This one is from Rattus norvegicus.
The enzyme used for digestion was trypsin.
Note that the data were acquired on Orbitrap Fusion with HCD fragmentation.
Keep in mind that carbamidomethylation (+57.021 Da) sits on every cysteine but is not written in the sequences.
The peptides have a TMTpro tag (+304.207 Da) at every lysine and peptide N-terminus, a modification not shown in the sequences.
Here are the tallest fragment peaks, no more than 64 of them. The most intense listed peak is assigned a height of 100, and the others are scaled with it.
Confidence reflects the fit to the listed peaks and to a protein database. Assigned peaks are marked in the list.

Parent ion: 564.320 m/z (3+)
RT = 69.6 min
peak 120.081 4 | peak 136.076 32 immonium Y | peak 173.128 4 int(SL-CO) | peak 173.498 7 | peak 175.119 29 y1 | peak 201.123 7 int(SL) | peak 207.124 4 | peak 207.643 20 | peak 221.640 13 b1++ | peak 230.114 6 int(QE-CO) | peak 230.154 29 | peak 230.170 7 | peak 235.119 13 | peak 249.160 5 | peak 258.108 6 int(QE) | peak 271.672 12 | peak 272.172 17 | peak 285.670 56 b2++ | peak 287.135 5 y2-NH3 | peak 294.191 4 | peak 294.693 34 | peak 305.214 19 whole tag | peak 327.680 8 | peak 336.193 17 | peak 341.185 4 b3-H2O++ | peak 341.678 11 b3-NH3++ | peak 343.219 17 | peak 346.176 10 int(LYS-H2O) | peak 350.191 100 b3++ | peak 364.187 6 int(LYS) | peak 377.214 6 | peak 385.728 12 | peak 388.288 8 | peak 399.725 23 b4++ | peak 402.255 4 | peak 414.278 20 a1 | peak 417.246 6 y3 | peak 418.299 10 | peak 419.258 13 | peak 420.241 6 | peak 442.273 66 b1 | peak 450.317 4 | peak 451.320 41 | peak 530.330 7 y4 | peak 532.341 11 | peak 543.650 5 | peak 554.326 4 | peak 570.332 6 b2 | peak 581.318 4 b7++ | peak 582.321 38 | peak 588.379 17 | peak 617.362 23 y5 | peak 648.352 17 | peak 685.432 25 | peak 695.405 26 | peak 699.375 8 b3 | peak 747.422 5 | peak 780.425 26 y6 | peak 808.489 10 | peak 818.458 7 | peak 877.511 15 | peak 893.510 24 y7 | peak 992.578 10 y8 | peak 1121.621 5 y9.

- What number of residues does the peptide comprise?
  Its length is 11 residues.

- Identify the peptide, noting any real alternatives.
  HQEVLYSLLER (0.99)

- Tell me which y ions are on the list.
  y1, y3, y4, y5, y6, y7, y8 and y9.

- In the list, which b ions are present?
  b1, b2, b3, b4 and b7.

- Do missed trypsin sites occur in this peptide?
  None present.

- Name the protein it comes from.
  MAU2 chromatid cohesion factor homolog (Mau2, D3Z8G8), residues 439 to 449.